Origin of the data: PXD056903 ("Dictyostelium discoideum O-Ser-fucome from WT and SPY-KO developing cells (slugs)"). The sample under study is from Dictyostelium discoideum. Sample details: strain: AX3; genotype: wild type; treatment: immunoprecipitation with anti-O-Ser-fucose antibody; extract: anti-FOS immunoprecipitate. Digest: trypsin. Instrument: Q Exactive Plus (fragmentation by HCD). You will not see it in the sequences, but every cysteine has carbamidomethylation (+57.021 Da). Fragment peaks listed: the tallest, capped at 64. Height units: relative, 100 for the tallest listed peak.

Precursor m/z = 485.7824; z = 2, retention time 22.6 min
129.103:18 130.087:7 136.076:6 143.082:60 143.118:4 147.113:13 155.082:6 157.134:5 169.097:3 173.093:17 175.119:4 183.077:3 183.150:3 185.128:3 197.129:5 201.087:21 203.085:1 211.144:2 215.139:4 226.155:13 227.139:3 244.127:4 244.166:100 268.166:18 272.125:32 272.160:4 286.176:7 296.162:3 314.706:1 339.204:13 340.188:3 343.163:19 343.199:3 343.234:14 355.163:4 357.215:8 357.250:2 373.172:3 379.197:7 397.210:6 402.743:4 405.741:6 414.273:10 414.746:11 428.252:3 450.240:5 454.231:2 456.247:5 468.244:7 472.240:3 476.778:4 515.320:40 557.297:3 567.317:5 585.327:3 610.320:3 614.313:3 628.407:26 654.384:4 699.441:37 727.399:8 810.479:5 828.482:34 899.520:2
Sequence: AAEAITAVPK [almost certain]
Modifications: none
Chemical formula: C43H75N11O14
Calculated mass: 969.5495 Da
Cleavages seen: 9 of 9
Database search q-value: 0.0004
Protein: ATP synthase subunit d, mitochondrial (DDB_G0277213, Q86K89)
Organism: Dictyostelium discoideum
Observed mass: 969.550 Da
Order not shown by the fragments: none
Peak assignments: {"244.166": "y2", "143.082": "b2", "515.320": "y5", "699.441": "y7", "828.482": "y8", "272.125": "b3", "628.407": "y6", "201.087": "internal AE", "343.163": "b4", "268.166": "internal AVP", "129.103": "y1-H2O", "173.093": "internal TA", "343.234": "y3", "147.113": "y1", "226.155": "y2-H2O", "414.746": "y8^2", "414.273": "y4", "727.399": "b8", "357.215": "internal AITA", "286.176": "internal AIT", "130.087": "y1-NH3", "155.082": "internal TA-H2O", "405.741": "y8-H2O^2", "157.134": "internal AI-CO", "456.247": "b5", "197.129": "internal VP", "810.479": "y8-H2O", "215.139": "internal IT", "476.778": "p-H2O^2", "272.160": "internal TAV", "244.127": "a3", "183.077": "internal AE-H2O", "185.128": "internal AI", "557.297": "b6", "428.252": "a5", "227.139": "y2-NH3", "610.320": "b7-H2O", "899.520": "y9", "314.706": "y6^2"}